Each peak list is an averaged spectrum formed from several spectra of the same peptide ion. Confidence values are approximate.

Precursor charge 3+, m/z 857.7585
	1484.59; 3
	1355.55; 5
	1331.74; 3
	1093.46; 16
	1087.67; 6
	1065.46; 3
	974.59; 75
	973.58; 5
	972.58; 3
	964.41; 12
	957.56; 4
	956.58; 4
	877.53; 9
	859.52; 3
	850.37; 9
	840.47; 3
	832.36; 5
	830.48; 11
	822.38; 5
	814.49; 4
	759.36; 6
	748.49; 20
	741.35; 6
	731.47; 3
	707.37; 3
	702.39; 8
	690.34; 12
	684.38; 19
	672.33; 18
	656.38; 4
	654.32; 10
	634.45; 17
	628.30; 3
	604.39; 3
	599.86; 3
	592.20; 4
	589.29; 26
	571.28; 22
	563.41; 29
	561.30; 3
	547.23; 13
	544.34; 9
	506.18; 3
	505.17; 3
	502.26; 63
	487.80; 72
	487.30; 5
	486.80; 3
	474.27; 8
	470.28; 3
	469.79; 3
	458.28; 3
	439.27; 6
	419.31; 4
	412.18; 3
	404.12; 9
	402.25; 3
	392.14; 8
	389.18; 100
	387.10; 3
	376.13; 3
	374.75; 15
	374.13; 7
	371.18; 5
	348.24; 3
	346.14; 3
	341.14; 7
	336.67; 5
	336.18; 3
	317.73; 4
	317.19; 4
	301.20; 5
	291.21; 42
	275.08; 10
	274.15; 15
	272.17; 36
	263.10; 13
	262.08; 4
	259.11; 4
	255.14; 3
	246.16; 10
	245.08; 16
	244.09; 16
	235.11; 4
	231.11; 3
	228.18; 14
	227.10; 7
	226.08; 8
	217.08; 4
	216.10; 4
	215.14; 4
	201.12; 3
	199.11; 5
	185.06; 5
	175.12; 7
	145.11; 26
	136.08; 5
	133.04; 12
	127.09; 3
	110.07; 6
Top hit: [iTRAQ4plex]-EDISTC[Carbamidomethyl]NEFDELPENAK[iTRAQ4plex]K[iTRAQ4plex]
Confidence in the match: 0.99
Alternatives: none found
Molecular formula: C101[13C]9H175N26[15N]3O39S
Backbone bonds with an ion: 17 of 17
From protein: Adenylosuccinate synthetase (Adss, Q8IDF6)
Residues: 391-408
Organism: Plasmodium falciparum
Marked peaks:
  133.04 Imm-C(cam)
  145.11 cleaved tag
  199.11 int PE-CO
  201.12 int IS
  216.10 int NE-CO
  217.08 int DE-CO
  226.08 int NE-H2O
  227.10 int PE
  235.11 int FD-CO
  244.09 int NE
  245.08 int DE
  246.16 a1
  262.08 int TC[Carbamidomethyl]
  263.10 int FD
  274.15 b1
  275.08 int C[Carbamidomethyl]N
  291.21 y1
  317.73 y3²⁺
  341.14 int PEN
  374.13 int EFD-H2O
  374.75 y4²⁺
  376.13 int TC[Carbamidomethyl]N
  389.18 b2
  392.14 int EFD
  404.12 int C[Carbamidomethyl]NE
  412.18 int PENA
  439.27 y5²⁺
  458.28 int NAK[iTRAQ4plex]
  474.27 a3
  487.80 y6²⁺
  502.26 b3
  505.17 int TC[Carbamidomethyl]NE
  544.34 y7²⁺
  561.30 a4
  563.41 y2
  571.28 b4-H2O
  589.29 b4
  599.86 y8-H2O²⁺
  634.45 y3
  672.33 b5-H2O
  684.38 int PENAK[iTRAQ4plex]
  690.34 b5
  731.47 y4-NH3
  748.49 y4
  822.38 a6
  832.36 b6-H2O
  850.37 b6
  859.52 y5-H2O
  877.53 y5
  956.58 y6-H2O
  957.56 y6-NH3
  964.41 b7
  974.59 y6
  1065.46 a8
  1087.67 y7
  1093.46 b8
  1331.74 y9
  1355.55 b10
  1484.59 b11

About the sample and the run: This sample is of Plasmodium falciparum origin. Peptide fragmentation: HCD.